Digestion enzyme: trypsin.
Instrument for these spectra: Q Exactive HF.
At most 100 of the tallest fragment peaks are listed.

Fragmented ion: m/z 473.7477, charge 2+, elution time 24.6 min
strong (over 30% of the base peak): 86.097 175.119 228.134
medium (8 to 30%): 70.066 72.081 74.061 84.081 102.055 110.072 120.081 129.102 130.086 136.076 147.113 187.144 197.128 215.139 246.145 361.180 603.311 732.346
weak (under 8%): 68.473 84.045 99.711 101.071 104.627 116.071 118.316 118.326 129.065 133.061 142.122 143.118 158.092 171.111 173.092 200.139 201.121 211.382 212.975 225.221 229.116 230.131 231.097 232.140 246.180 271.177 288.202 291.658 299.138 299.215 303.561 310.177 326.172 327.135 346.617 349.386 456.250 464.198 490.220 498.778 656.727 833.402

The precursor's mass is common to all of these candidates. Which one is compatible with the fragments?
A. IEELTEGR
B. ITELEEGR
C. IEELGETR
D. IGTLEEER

Answer: B

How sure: almost certain, 99%
Peak identities:
y1+	175.119
y2+	232.140
y3+	361.180
y4+	490.220
y5+	603.311
y6+	732.346
y7+	833.402
b2+	215.139
y1-NH3+	158.092
b2-H2O+	197.128
b3-H2O+	326.172
a2+	187.144
internal-TE	231.097
immonium T	74.061
immonium E-H2O	84.045
immonium L/I	86.097
immonium E	102.055